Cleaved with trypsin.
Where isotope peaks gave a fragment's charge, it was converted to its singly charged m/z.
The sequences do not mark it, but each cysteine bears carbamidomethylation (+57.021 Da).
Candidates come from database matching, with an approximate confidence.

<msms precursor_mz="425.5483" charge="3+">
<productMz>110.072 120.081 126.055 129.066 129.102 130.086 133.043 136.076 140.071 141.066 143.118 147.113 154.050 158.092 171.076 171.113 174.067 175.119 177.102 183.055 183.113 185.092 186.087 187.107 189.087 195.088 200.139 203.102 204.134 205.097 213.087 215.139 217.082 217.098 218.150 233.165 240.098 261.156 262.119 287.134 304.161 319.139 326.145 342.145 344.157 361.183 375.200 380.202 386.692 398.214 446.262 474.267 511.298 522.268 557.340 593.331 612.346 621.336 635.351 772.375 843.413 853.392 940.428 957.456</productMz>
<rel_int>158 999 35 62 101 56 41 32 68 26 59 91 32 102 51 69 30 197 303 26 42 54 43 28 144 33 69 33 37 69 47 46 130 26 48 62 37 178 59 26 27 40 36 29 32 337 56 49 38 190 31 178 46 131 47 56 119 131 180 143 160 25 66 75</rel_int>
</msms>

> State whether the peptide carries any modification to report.
No.

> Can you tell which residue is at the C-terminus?
Lysine (K).

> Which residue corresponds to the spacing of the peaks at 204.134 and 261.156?
The separation is 57.022, consistent with glycine (G) at residue mass 57.021.

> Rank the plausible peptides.
  LGFNACTLHGGK: almost certain

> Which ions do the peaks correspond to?
- immonium H, 110.07
- immonium F, 120.08
- y1-18, 129.10
- y1-17, 130.09
- immonium C(cam), 133.04
- a2, 143.12
- y1, 147.11
- int NA-28, 158.09
- b2, 171.11
- int GF-28, 177.10
- int NA, 186.09
- y2-17, 187.11
- int HG, 195.09
- y2, 204.13
- int GF, 205.10
- int TL, 215.14
- y3, 261.16
- int FN, 262.12
- int GFN, 319.14
- y4-18, 380.20
- y7^2+, 386.69
- y4, 398.21
- y5, 511.30
- y6, 612.35
- y7, 772.38
- y8, 843.41
- y9-17, 940.43
- y9, 957.46

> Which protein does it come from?
Probable ATP-dependent RNA helicase DDX23 (LOC118262377, A0A2H1VT46, Spodoptera frugiperda), residues 754 to 765 (other genes whose proteins hold it: 1).

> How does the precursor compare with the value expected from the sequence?
The calculated value is m/z 425.5485, and the resulting error is -0.5 ppm.

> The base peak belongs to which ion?
m/z 120.081 is due to immonium F, that is, the immonium ion of phenylalanine.